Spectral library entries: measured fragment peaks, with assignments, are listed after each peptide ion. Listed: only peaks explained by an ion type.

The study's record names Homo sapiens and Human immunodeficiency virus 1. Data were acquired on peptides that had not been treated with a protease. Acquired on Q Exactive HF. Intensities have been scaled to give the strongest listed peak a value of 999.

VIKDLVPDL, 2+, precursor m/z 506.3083
70.07	964	immonium P
72.08	288	immonium V
84.08	272	immonium K-NH3
86.10	999	immonium L/I
132.10	155	y1+
185.16	196	a2+
213.16	44	b2+
229.12	61	y2-H2O+
247.13	52	y2+
326.17	24	y3-H2O+
328.19	53	internal DLV
344.18	555	y3+
357.21	31	internal IKD
438.27	32	b4-H2O+
456.28	249	b4+
569.37	100	b5+
668.43	161	b6+
799.45	32	y7+
Posterior probability: 99%

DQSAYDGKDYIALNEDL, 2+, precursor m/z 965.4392
136.08	367	immonium Y
185.13	169	internal IA
216.10	216	a2+
226.08	272	b2-H2O+
227.07	241	b2-NH3+
228.13	374	internal LN
244.09	999	b2+
245.08	108	internal ED
299.17	284	internal ALN
313.11	272	b3-H2O+
331.12	190	b3+
357.18	168	internal LNE
358.16	129	y3-H2O+
359.12	452	internal NED
376.17	137	y3+
384.15	407	b4-H2O+
428.21	157	internal ALNE
437.17	133	internal SAYD
472.20	213	y4-H2O+
490.21	292	y4+
603.30	147	y5+
656.33	110	y6-H2O+
664.29	343	b12++
980.39	109	b9+
1143.45	375	b10+
1256.54	709	b11+
1327.57	497	b12+
1440.66	421	b13+
1528.71	133	y13+
Posterior probability: 99%

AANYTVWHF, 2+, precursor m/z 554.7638
87.06	540	immonium N
110.07	331	immonium H
115.09	751	a2+
120.08	551	immonium F
136.08	330	immonium Y
143.08	585	b2+
159.09	76	immonium W
166.09	407	y1+
173.13	61	internal TV-CO
186.09	154	internal AN
201.12	46	internal TV
250.12	448	internal NY-CO
257.12	378	b3+
278.11	128	internal NY
285.13	123	y2-H2O+
296.15	59	internal WH-CO
303.15	999	y2+
324.15	333	internal WH
423.21	133	internal VWH
489.22	513	y3+
524.26	121	internal TVWH
588.29	286	y4+
671.33	56	y5-H2O+
689.34	619	y5+
852.41	169	y6+
948.44	49	y7-H2O+
949.42	61	y7-NH3+
966.45	98	y7+
Posterior probability: 99%

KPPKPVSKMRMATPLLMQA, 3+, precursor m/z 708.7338
200.10	132	y2-H2O+
201.09	95	y2-NH3+
211.14	11	internal PL
217.14	16	internal LM-CO
218.11	90	y2+
226.15	43	b2+
245.13	16	internal LM
260.11	86	internal MQ
305.20	15	b3-H2O+
323.21	38	b3+
324.23	11	internal PLL
332.13	45	y3-NH3+
349.15	40	y3+
373.19	11	internal LMQ
451.30	16	b4+
954.04	14	b17++
1351.77	13	b12+
1434.81	33	b13-H2O+
1452.81	50	b13+
1531.86	13	b14-H2O+
1549.87	24	b14+
1634.96	80	a15+
1644.94	22	b15-H2O+
1662.95	513	b15+
1748.04	94	a16+
1758.03	95	b16-H2O+
1776.04	999	b16+
1879.09	14	a17+
1889.07	46	b17-H2O+
1907.08	486	b17+
Posterior probability: 99%

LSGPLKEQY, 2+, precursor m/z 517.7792
84.04	94	immonium E-H2O
84.08	312	immonium K-NH3
86.10	999	immonium L/I
101.07	33	immonium Q
102.06	36	immonium E
127.09	51	internal GP-CO
136.08	183	immonium Y
155.08	58	internal GP
173.13	288	a2+
182.08	213	y1+
183.11	48	b2-H2O+
201.12	197	b2+
240.13	89	b3-H2O+
242.11	25	internal SGP
242.19	18	internal LK
258.14	21	b3+
268.17	42	internal GPL
292.13	26	y2-H2O+
293.11	36	y2-NH3+
327.20	38	a4+
339.24	31	internal PLK
355.20	35	b4+
396.26	41	internal GPLK
468.28	24	b5+
550.25	21	y4-NH3+
567.28	81	y4+
663.34	18	y5-NH3+
680.36	39	y5+
760.39	84	y6-NH3+
777.41	191	y6+
817.41	74	y7-NH3+
834.44	118	y7+
853.48	20	b8+
921.47	47	y8+
Posterior probability: 99%